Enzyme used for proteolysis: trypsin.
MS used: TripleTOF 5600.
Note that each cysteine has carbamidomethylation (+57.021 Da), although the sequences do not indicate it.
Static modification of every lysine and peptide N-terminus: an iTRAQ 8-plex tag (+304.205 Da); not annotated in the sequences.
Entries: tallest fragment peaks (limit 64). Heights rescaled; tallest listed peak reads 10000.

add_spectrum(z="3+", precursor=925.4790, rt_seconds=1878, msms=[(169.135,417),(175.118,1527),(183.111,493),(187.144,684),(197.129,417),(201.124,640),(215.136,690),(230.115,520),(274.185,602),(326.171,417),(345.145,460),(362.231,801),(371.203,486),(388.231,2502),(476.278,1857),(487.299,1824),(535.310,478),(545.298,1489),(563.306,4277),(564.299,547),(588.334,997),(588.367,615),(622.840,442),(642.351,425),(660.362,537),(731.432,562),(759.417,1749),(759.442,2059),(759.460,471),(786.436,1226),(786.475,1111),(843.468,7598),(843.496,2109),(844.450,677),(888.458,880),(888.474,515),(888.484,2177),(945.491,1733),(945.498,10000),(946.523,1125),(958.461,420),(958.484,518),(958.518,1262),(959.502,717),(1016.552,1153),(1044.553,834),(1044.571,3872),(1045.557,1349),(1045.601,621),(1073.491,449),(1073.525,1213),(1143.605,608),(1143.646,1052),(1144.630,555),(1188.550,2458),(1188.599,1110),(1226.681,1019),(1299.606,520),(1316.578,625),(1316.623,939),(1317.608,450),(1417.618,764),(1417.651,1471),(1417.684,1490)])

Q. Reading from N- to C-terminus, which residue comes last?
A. R, that is, arginine.

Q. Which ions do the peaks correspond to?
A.
- y1 +R, 175.12
- y2 +V, 274.19
- y3 +N, 388.23
- y4 +V, 487.30
- y7 +PTT, 786.44
- y8 +G, 843.47
- y9 +N[+0.9840], 958.48
- y10 +D, 1073.53
- y11 +D, 1188.55
- y12 +Q, 1316.62
- y13 +T, 1417.65
- b1 +G, 362.23
- b2 +N, 476.28
- b3 +S, 563.31
- b4 +P, 660.36
- b5 +V, 759.44
- b6 +E, 888.47
- b7 +G, 945.49
- b8 +V, 1044.57
- b9 +V, 1143.65
- y3-NH3, 371.20
- y12-NH3, 1299.61
- b3-H2O, 545.30
- b4-H2O, 642.35
- b10-H2O, 1226.68
- a3, 535.31
- a5, 731.43
- internal PV-CO, 169.14
- internal VT-H2O, 183.11
- internal PV, 197.13
- internal VT, 201.12
- internal TQ, 230.12
- internal PVE, 326.17

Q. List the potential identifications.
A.
1. GNSPVEGVVTLTQDDN[+0.9840]GPTTVNVR, 98%

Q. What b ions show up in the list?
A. b1, b2, b3, b4, b5, b6, b7, b8 and b9.

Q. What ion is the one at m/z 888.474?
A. Ion b6 is the peak at m/z 888.474: the first 6 residues (GNSPVE), charge 1+.

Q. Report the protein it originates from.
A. Superoxide dismutase [Cu-Zn] (Ahy_A03g016970, A0A445E4U2), residues 64 to 87.